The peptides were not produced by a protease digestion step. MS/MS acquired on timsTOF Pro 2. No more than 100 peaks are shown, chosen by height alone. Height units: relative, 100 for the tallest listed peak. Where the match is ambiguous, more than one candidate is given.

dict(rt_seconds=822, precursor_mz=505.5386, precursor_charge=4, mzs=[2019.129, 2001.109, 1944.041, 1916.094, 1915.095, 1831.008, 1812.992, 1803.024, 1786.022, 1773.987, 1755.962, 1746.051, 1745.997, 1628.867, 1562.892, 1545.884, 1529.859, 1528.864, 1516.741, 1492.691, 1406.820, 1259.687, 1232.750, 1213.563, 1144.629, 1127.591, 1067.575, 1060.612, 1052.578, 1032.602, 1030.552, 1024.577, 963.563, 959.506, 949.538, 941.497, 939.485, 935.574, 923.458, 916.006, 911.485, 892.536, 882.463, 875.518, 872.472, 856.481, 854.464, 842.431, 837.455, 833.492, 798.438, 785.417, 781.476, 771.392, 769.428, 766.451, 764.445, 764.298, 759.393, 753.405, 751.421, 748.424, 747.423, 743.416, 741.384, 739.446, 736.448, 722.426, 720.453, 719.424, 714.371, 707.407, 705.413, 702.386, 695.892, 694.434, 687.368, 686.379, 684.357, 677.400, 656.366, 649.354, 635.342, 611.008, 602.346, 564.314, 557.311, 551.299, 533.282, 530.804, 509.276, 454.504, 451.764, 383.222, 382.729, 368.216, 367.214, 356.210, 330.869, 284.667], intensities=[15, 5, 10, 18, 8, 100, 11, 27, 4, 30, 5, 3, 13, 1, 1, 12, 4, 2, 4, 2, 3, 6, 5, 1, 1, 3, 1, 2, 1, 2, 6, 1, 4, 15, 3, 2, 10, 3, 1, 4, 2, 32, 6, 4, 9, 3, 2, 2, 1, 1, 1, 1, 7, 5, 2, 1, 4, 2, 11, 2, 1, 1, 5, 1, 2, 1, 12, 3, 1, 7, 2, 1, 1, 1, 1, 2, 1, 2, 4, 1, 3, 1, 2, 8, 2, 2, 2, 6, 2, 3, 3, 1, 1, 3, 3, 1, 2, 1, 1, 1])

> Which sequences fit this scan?
RRAPSPVKPASLERVEGLG (confidence 99%)

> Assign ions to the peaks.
{"284.67": "b(5)++", "367.21": "b(3)-NH3", "368.22": "b(3)-NH3 13C", "382.73": "b(7)++", "383.22": "b(11)+++", "551.30": "b(5)-NH3", "611.01": "b(17)+++", "686.38": "b(13)-H2O++", "736.45": "a(7)", "741.38": "y(7)-H2O", "747.42": "b(7)-NH3", "748.42": "b(7)-NH3 13C", "759.39": "y(7)", "764.45": "b(7)", "854.46": "y(8)-H2O", "872.47": "y(8)", "875.52": "b(8)-NH3", "892.54": "b(8)", "916.01": "b(17)++", "941.50": "y(9)-H2O", "959.51": "y(9)", "963.56": "b(18)-H2O++", "1030.55": "y(10)", "1060.61": "b(10)", "1127.59": "y(11)", "1528.86": "b(14)-NH3", "1545.88": "b(14)", "1746.00": "a(16)", "1755.96": "b(16)-H2O", "1773.99": "b(16)", "1803.02": "a(17)", "1812.99": "b(17)-H2O", "1831.01": "b(17)", "2019.13": "parent"}

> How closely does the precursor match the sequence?
By calculation the m/z is 505.5419, which means an error of -6.5 ppm.